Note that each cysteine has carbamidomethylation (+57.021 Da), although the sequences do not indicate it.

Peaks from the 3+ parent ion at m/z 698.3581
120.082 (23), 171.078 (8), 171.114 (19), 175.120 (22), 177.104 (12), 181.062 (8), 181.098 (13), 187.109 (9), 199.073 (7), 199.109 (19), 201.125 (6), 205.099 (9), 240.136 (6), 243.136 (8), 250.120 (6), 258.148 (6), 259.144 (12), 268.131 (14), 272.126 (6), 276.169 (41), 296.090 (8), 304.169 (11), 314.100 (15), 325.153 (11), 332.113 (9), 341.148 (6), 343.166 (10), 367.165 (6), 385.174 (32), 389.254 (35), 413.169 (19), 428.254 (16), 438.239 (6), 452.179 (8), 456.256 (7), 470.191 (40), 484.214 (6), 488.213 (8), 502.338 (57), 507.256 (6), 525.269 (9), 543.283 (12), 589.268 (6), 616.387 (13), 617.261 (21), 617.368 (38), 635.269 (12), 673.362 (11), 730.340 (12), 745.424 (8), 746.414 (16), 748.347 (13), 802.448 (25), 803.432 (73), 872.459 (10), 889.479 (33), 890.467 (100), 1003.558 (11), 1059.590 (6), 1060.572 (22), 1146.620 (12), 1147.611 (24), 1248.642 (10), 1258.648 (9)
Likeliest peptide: ESDVGFIPTSGLSGEN[Deamidated]LITR
Estimated probability: 99%
Mods: deamidation on N16 | Calculated mass: 2092.0324 Da | Cleavages seen: 15 of 19 | Protein: HBS1-like protein (HBS1L, Q9Y450) | Position in protein: 436-455 | Neutral mass: 2092.052 Da | Residues the ladder does not order: E1-D3, V4-F6
Peak labels:
120.082 imm(F)
171.114 internal GL
175.120 y1
177.104 internal GF-CO
181.098 internal PT-H2O
199.073 b2-H2O
199.109 internal PT
201.125 internal LS
205.099 internal GF
240.136 internal SGL-H2O
258.148 internal SGL
259.144 y2-NH3
272.126 internal DVG
276.169 y2
304.169 internal VGF
314.100 b3-H2O
332.113 b3
343.166 internal PTSG
389.254 y3
413.169 b4-H2O
470.191 b5-H2O
502.338 y4
543.283 internal PTSGLS
617.261 b6-H2O
617.368 y5
635.269 b6
673.362 y13++
730.340 b7-H2O
746.414 y6
748.347 b7
803.432 y7
872.459 y8-H2O
890.467 y8
1003.558 y9
1060.572 y10
1147.611 y11
1248.642 y12

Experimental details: The biological source of the sample is Homo sapiens. Proteins were cut into peptides with trypsin. Fragmentation by HCD.